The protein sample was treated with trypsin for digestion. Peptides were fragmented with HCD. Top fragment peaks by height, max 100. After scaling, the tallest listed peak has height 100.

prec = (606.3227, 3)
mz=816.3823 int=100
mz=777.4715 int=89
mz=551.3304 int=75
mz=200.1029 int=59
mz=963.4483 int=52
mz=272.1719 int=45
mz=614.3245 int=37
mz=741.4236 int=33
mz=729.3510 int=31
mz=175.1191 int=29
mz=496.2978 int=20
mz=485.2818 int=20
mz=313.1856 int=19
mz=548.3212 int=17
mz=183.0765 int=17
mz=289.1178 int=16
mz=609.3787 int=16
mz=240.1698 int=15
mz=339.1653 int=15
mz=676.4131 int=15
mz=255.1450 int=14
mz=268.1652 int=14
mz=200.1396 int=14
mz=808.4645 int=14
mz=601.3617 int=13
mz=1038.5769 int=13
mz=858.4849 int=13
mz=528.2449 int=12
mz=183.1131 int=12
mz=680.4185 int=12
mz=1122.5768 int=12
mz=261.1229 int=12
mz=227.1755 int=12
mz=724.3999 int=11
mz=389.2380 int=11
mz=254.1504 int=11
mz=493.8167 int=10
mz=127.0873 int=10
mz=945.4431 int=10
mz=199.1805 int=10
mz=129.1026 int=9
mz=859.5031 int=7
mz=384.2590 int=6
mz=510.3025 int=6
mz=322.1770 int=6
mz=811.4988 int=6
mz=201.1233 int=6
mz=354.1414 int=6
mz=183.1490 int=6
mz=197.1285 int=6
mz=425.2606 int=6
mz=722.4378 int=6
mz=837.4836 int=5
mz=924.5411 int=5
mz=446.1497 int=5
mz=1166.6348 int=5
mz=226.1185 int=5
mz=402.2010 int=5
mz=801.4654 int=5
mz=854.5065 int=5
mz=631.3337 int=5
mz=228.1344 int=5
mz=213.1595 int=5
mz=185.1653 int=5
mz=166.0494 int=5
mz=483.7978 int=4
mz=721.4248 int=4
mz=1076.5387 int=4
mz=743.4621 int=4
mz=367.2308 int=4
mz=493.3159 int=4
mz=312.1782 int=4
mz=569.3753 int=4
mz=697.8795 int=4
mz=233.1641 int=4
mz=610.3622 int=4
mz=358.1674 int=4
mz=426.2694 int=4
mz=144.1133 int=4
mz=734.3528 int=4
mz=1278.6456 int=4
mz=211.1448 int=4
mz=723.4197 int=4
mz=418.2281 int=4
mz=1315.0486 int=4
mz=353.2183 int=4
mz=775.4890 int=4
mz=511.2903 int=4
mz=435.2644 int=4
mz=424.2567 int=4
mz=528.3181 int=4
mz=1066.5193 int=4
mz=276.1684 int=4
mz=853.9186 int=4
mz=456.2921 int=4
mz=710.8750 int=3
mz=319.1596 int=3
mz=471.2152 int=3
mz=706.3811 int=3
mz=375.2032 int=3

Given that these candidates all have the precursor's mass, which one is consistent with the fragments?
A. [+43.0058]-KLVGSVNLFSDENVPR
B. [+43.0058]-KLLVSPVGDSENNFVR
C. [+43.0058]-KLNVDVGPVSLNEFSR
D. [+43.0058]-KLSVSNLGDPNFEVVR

A fits best. The b and y ion matches total 12 for A, 1 for B, 1 for C and 1 for D.

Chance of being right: 99%
Ion assignments: y(7) = 816.3823; y(8) = 963.4483; y(2) = 272.1719; y(5) = 614.3245; b(7) = 741.4236; y(6) = 729.3510; y(1) = 175.1191; y(4) = 485.2818; y(2)-NH3 = 255.1450; b(2)-NH3 = 268.1652; b(7)-NH3 = 724.3999; y(8)-H2O = 945.4431; b(3) = 384.2590; b(5)-H2O = 510.3025; b(8)-NH3 = 837.4836; internal SDEN = 446.1497; b(8) = 854.5065; y(9) = 1076.5387; b(3)-NH3 = 367.2308; a(1) = 144.1133; b(7)-H2O = 723.4197; b(5)-NH3 = 511.2903; b(4)-NH3 = 424.2567; b(5) = 528.3181; internal NLF = 375.2032